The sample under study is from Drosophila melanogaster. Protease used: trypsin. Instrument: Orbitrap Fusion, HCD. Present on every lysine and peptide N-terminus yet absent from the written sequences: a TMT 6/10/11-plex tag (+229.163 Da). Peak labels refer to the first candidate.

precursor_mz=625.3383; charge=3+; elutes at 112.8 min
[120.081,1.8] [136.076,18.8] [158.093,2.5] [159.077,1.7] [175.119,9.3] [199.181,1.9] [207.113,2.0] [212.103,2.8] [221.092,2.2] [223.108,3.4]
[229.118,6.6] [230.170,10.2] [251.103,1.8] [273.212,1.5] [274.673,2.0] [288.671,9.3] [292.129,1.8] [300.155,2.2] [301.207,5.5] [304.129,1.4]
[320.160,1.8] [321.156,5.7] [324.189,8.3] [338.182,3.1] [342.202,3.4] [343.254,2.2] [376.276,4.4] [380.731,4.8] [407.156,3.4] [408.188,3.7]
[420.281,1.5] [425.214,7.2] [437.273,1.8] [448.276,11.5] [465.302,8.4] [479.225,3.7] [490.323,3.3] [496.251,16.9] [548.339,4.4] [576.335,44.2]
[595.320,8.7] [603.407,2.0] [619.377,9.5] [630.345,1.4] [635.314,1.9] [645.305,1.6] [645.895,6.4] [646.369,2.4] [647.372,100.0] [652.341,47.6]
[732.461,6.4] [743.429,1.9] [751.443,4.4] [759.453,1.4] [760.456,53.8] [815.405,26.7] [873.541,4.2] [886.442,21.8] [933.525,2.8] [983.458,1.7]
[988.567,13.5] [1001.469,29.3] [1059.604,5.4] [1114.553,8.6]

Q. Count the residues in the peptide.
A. 15 amino acid residues.

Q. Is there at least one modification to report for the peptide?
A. Modifications to report: none.

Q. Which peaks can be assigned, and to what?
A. 120.081 = immonium F; 136.076 = immonium Y; 158.093 = y1-NH3; 159.077 = internal AS; 175.119 = y1; 221.092 = internal YG; 223.108 = internal SY-CO; 229.118 = internal ID; 230.170 = whole tag; 251.103 = internal SY; 273.212 = a1; 292.129 = internal AYG; 300.155 = internal IDA; 301.207 = b1; 320.160 = internal YGV; 321.156 = y2-NH3; 338.182 = y2; 342.202 = internal LID; 407.156 = internal DAYG; 408.188 = y3-NH3; 420.281 = a2; 425.214 = y3; 448.276 = b2; 479.225 = y4-NH3; 496.251 = y4; 548.339 = a3; 576.335 = b3; 595.320 = y5; 619.377 = a4; 630.345 = b4-NH3; 635.314 = y6-NH3; 647.372 = b4; 652.341 = y6; 732.461 = a5; 743.429 = b5-NH3; 760.456 = b5; 815.405 = y7; 873.541 = b6; 886.442 = y8; 983.458 = y9-H2O; 988.567 = b7; 1001.469 = y9; 1059.604 = b8; 1114.553 = y10

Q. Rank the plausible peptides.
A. AFQALIDAYGVASYR
Probability correct: 99%

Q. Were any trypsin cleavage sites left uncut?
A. Missed sites: 0.

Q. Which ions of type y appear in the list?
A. y1, y2, y3, y4, y5, y6, y7, y8, y9 and y10.

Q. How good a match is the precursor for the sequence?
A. Expected m/z 625.3385; deviation -0.3 ppm.

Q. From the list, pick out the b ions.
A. b1, b2, b3, b4, b5, b6, b7 and b8.